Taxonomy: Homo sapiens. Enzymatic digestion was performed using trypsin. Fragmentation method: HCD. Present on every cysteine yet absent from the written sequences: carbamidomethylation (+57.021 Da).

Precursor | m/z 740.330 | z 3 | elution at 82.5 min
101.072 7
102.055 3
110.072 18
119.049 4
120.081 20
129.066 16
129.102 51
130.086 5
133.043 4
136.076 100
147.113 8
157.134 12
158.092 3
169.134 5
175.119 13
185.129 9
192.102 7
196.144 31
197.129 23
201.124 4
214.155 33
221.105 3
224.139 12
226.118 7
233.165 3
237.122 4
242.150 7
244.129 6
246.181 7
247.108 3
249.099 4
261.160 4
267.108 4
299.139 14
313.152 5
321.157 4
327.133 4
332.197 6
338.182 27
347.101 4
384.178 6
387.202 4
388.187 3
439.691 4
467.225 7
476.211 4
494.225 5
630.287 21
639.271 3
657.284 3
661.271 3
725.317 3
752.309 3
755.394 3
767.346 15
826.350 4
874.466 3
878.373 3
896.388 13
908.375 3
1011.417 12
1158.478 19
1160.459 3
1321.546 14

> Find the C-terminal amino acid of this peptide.
Arginine [R].

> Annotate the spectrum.
y1+ = 175.119; y2+ = 338.182; y3+ = 467.225; y4+ = 630.287; y5+ = 767.346; y5++ = 384.178; y6+ = 896.388; y7+ = 1011.417; y8+ = 1158.478; y9+ = 1321.546; y9++ = 661.271; y10++ = 725.317; y12++ = 826.350; b2+ = 242.150; y1-NH3+ = 158.092; y2-NH3+ = 321.157; y6-H2O+ = 878.373; y6-H2O++ = 439.691; b2-H2O+ = 224.139; b3-H2O+ = 387.202; b3-NH3+ = 388.187; a1+ = 101.072; a2+ = 214.155; internal DK = 244.129; internal EH-H2O = 249.099; internal EH = 267.108; internal YY-CO = 299.139; internal YY = 327.133; internal YSDK = 494.225; imm E = 102.055; imm H = 110.072; imm F = 120.081; imm Y = 136.076

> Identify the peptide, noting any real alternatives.
QIYYSDKYFDEHYEYR (very strong)